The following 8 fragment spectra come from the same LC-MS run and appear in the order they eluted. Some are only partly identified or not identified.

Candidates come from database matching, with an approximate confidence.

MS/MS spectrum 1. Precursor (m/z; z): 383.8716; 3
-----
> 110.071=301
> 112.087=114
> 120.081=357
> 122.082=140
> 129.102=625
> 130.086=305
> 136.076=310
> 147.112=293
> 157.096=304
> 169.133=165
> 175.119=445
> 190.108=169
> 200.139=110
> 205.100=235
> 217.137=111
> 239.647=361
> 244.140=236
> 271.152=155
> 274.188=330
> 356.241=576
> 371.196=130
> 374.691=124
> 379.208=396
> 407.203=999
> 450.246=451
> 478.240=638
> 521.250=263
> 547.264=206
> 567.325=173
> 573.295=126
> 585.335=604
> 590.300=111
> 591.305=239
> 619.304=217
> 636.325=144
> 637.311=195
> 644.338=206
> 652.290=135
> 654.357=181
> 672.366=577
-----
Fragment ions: 112.087 R-NH3 immonium, 136.076 Y immonium, 175.119 y1, 244.140 b2, 274.188 y2, 379.208 a3, 407.203 b3, 450.246 a4, 478.240 b4, 547.264 b5-H2O, 567.325 y5-H2O, 585.335 y5, 654.357 y6-H2O, 672.366 y6
Peptide: RSYASET(-h2o)VVR (65%); alternatively RSYASE(-h2o)TVVR (20%)

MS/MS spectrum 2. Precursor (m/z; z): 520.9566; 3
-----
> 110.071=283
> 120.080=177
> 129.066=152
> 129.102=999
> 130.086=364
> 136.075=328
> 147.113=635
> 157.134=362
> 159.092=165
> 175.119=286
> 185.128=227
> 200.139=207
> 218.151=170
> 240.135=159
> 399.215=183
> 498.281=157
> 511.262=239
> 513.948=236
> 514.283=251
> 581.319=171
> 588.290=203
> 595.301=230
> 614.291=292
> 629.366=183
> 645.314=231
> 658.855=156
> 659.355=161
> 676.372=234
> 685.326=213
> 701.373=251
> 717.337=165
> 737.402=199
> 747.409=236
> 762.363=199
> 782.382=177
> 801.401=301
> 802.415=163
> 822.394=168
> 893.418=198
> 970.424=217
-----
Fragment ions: 129.102 y1-H2O, 130.086 y1-NH3, 147.113 y1, 159.092 W immonium, 399.215 b6-NH3^2+, 588.290 b4, 676.372 y6, 701.373 b5, 747.409 y7
Peptide: RW(ox)TQLLANSATRK (35%)

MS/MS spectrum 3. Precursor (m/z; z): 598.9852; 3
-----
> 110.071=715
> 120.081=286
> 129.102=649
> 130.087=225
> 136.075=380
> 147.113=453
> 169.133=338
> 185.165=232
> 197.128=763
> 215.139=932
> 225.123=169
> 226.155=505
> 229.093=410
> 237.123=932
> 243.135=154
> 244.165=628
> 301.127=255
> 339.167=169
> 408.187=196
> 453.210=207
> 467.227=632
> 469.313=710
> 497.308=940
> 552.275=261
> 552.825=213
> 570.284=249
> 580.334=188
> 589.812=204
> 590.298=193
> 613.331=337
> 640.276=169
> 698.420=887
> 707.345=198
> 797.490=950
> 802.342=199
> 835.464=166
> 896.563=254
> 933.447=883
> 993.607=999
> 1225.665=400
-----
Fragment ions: 129.102 y1-H2O, 130.087 y1-NH3, 147.113 y1, 169.133 int PV-CO, 197.128 int PV, 215.139 a2, 225.123 b2-H2O, 226.155 y2-H2O, 229.093 int NN, 243.135 b2, 244.165 y2, 339.167 b3-H2O, 453.210 b4-H2O, 469.313 y4, 497.308 y9^2+, 552.275 b5-H2O, 552.825 y10-H2O^2+, 570.284 b5, 613.331 y11^2+, 698.420 y6, 797.490 y7, 802.342 b7, 896.563 y8, 993.607 y9, 1225.665 y11
Peptide: ELNNVCEPVVTQPKPK (99%)
Error: -0.4 ppm | Explained intensity: 68% | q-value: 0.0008 | Order taken from the database: E1-L2, N3-V5, C6-E7, T11-Q12, P13-K14

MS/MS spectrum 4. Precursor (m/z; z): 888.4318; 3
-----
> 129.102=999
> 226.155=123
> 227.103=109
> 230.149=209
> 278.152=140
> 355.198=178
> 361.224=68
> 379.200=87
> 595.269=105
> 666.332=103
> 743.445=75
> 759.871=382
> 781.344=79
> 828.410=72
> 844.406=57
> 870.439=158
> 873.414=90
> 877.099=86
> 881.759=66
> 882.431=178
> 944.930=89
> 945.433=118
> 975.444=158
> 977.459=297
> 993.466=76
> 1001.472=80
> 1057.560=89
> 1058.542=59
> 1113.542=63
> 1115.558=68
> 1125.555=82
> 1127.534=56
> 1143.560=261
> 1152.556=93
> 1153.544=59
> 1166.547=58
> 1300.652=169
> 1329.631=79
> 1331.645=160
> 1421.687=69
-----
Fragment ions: 226.155 b2, 278.152 y2, 361.224 a3, 379.200 y3, 595.269 y5, 743.445 b6, 781.344 y7, 882.431 p-H2O^3+, 975.444 y9-H2O, 993.466 y9, 1057.560 b9, 1300.652 b11
Peptide: KPYQLIAQDNEP(ox)EKP(ox)VADSETKM (40%)

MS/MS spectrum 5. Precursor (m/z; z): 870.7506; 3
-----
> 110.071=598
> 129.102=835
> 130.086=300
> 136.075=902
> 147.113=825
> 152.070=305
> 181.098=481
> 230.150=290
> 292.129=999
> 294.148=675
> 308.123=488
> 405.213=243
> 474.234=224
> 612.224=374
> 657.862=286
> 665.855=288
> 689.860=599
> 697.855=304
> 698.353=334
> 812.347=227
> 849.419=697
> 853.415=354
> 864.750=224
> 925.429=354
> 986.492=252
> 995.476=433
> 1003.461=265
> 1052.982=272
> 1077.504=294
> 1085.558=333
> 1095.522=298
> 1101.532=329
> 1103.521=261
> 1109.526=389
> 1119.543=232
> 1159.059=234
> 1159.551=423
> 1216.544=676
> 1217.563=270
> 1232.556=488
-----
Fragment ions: none made
Peptide: unassigned

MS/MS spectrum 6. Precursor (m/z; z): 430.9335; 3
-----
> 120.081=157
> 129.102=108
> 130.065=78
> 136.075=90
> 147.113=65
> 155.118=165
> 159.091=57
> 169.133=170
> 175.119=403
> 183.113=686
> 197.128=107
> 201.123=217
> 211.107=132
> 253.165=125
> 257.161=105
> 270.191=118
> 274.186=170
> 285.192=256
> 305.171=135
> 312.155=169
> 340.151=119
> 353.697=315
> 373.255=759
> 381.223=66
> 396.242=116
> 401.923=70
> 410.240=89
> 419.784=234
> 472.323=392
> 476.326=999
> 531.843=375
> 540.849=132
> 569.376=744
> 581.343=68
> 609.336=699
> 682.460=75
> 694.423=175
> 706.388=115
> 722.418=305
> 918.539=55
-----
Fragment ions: 169.133 int PV-CO, 175.119 y1, 183.113 a2, 197.128 int PV, 211.107 b2, 257.161 y2-NH3, 270.191 int IR, 274.186 y2, 285.192 y5^2+, 305.171 b5^2+, 312.155 a3, 340.151 b3, 373.255 y3, 410.240 b7^2+, 419.784 y7^2+, 472.323 y4, 476.326 y8^2+, 531.843 y9-H2O^2+, 540.849 y9^2+, 569.376 y5, 581.343 a5, 609.336 b5, 682.460 y6, 694.423 a6, 722.418 b6, 918.539 b8
Peptide: D(-h2o)LEIRIPVVVR (75%); alternatively DLE(-h2o)IRIPVVVR (10%)

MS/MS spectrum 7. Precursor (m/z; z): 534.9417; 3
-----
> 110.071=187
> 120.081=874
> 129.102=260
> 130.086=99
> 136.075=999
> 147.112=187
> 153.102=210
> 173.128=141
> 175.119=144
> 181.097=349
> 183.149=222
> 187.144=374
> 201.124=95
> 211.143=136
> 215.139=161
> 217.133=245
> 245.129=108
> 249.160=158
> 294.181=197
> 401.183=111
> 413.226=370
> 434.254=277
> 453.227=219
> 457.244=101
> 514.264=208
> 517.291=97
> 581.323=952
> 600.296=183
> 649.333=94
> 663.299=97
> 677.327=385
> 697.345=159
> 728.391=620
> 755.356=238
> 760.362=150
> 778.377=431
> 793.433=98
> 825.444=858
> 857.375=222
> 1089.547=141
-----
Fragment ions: 120.081 F immonium, 129.102 y1-H2O, 130.086 y1-NH3, 136.075 Y immonium, 147.112 y1, 153.102 int T(-h2o)P-CO, 181.097 int T(-h2o)P, 183.149 int PI-CO, 211.143 int PI, 217.133 int PF-CO, 245.129 int PF, 294.181 int T(-h2o)PI, 401.183 b4, 413.226 y6^2+, 434.254 y3, 457.244 int YT(-h2o)PI, 514.264 b5, 581.323 y4, 649.333 a6, 677.327 b6, 728.391 y5, 760.362 b7-H2O, 778.377 b7, 825.444 y6, 1089.547 y8
Peptide: GYT(-h2o)PIYTPFFMRK (80%)

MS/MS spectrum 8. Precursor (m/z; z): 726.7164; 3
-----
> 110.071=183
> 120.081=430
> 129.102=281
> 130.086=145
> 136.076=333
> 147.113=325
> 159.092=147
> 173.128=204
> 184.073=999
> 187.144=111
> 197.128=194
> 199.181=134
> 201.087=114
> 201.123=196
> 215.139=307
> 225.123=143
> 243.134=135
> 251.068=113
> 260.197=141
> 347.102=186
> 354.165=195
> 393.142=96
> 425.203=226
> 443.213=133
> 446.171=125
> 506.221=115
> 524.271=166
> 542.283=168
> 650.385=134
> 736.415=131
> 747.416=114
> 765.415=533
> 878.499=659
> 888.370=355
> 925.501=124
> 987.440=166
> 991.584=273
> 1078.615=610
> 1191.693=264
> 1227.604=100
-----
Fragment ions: 129.102 y1-H2O, 130.086 y1-NH3, 136.076 Y immonium, 147.113 y1, 173.128 int LS-CO, 187.144 y3^2+, 201.087 int EA, 201.123 int LS, 215.139 a2, 225.123 b2-H2O, 243.134 b2, 260.197 y2, 347.102 int CQD, 354.165 b3-H2O, 393.142 int DNY, 425.203 b4-H2O, 443.213 b4, 446.171 int VCQD, 506.221 int LDNY, 524.271 b5-H2O, 542.283 b5, 650.385 y5, 765.415 y6, 878.499 y7, 888.370 b8, 987.440 b9, 991.584 y8, 1078.615 y9, 1191.693 y10
Peptide: ELEAVCQDVLSLLDNYLIK (99%)
Error: -0.7 ppm | Explained intensity: 72% | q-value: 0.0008 | Order taken from the database: E1-L2, E3-A4, C6-D8, N15-Y16

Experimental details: Species listed for the study: Homo sapiens and Mus musculus. Experimental condition: strain: C57BL/6; material: cerebellum; genotype: wild type; extract: whole tissue lysate (8 M urea); method: Orbitrap Exploris 480. Digestion of the proteins employed trypsin. The method of fragmentation was HCD.